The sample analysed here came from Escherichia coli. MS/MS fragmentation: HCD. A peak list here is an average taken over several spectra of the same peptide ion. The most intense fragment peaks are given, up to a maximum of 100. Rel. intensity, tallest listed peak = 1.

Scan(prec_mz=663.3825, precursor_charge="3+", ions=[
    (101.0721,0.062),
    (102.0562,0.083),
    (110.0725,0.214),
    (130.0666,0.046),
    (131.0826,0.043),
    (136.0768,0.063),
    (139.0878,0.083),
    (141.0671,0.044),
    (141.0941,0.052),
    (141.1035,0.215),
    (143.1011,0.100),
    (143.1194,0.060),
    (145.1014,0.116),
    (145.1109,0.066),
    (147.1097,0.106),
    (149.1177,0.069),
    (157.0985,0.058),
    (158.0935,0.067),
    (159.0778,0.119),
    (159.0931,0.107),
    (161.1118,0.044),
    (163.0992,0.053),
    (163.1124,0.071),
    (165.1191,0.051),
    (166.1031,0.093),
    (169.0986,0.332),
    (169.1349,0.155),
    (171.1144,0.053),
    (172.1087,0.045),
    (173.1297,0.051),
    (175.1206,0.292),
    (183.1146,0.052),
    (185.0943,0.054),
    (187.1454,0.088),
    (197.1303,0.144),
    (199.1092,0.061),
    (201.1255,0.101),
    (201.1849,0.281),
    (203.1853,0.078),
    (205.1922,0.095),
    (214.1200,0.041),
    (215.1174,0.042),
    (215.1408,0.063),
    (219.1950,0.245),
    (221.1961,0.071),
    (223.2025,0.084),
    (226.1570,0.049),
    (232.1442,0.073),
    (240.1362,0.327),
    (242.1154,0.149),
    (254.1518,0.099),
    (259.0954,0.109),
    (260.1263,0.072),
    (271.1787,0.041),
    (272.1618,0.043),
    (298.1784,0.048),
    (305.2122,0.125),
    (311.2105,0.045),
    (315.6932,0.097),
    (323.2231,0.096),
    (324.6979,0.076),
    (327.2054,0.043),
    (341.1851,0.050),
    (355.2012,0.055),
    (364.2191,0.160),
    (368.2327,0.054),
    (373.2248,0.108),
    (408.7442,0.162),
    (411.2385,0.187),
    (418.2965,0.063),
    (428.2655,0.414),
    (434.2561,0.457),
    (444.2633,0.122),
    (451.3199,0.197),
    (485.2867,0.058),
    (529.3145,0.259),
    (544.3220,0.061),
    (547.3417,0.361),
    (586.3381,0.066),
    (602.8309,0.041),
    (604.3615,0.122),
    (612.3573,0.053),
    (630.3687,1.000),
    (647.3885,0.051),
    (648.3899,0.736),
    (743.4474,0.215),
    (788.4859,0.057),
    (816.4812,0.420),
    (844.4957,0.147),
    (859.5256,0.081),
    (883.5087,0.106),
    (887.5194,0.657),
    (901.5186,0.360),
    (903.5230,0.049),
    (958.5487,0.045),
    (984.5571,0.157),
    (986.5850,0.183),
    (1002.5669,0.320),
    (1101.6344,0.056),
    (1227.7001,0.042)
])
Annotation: imm. E = 102.0562, internal TG-CO = 131.0826, internal TG-H2O = 141.0671, internal PA-CO = 141.1035, internal AV-CO = 143.1194, internal VG = 157.0985, y1-NH3+ = 158.0935, internal TG = 159.0778, internal PA = 169.0986, internal PV-CO = 169.1349, internal AV = 171.1144, internal VT-CO = 173.1297, y1+ = 175.1206, internal VT-H2O = 183.1146, internal LT-CO = 187.1454, internal PV = 197.1303, internal TP = 199.1092, internal VT = 201.1255, y2-NH3+ = 215.1174, internal LT = 215.1408, y2+ = 232.1442, internal PAA = 240.1362, internal TGT-H2O = 242.1154, internal PVG = 254.1518, internal TGT = 260.1263, internal AVT = 272.1618, internal TPV = 298.1784, whole tag = 305.2122, internal TPAA = 341.1851, internal TPVG = 355.2012, y4-NH3+ = 411.2385, y4+ = 428.2655, b1+ = 434.2561, y5+ = 529.3145, b2+ = 547.3417, y6-H2O+ = 612.3573, y6+ = 630.3687, b3+ = 648.3899, y7+ = 743.4474, a5+ = 788.4859, b5+ = 816.4812, y8+ = 844.4957, a6+ = 859.5256, y9-H2O+ = 883.5087, b6+ = 887.5194, y9+ = 901.5186, y10-H2O+ = 984.5571, b7+ = 986.5850, y10+ = 1002.5669, y11+ = 1101.6344, b10-H2O+ = 1227.7001
Candidates, best first:
1. (+304.21)-ELTPAAVTGTLTTPVGR (confident)
PTMs: an iTRAQ 8-plex tag on the N-terminus
Elemental formula: C80[13C]7H150N23[15N]O28
Cleavages seen: 14 of 16
Source protein: Aspartate-semialdehyde dehydrogenase (asd, P0A9Q9)
Organism: Escherichia coli
Residues whose order the peaks leave open: P4-A5, P14-V15